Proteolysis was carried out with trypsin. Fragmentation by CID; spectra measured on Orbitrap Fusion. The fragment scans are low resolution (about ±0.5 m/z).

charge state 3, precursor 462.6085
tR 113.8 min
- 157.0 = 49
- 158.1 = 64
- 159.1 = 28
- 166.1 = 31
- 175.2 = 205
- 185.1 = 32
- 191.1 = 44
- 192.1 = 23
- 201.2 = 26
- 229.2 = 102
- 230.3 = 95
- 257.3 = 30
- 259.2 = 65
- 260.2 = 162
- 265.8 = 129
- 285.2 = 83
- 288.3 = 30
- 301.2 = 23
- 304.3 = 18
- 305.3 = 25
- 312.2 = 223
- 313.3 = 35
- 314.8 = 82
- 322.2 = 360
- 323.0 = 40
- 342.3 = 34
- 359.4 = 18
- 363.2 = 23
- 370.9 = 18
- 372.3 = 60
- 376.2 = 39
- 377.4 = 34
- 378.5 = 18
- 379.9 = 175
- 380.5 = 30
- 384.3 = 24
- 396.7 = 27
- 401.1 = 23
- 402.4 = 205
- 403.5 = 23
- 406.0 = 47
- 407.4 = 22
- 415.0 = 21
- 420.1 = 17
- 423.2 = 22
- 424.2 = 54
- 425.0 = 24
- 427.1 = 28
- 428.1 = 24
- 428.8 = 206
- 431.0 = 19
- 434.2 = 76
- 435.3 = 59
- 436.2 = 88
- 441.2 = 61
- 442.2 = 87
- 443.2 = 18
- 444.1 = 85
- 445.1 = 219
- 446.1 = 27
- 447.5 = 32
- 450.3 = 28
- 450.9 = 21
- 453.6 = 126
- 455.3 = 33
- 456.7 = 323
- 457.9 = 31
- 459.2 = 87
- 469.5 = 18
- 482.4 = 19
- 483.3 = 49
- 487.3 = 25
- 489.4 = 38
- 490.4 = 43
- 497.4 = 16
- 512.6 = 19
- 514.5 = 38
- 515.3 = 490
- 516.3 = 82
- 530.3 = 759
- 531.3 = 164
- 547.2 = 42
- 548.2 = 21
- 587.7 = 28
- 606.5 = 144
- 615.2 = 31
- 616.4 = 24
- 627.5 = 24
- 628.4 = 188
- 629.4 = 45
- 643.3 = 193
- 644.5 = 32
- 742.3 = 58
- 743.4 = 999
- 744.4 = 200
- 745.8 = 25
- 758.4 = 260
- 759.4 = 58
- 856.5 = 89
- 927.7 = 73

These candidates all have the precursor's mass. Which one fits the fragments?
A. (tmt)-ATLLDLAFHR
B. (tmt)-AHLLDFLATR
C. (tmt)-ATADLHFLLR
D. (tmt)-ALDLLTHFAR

A: (tmt)-ATLLDLAFHR.

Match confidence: confident
Annotation: 175.2 y1; 265.8 y4^2; 301.2 b1; 312.2 y2; 314.8 b4^2; 322.2 y5^2; 379.9 y6^2; 428.8 b6^2; 436.2 y7^2; 441.2 y3-H2O; 442.2 y3-NH3; 443.2 y3-NH3 M+1; 456.7 precursor-H2O^3; 459.2 y3; 487.3 a3; 515.3 b3; 516.3 b3 M+1; 530.3 y4; 531.3 y4 M+1; 606.5 b9^2; 628.4 b4; 629.4 b4 M+1; 643.3 y5; 644.5 y5 M+1; 743.4 b5; 744.4 b5 M+1; 758.4 y6; 759.4 y6 M+1; 856.5 b6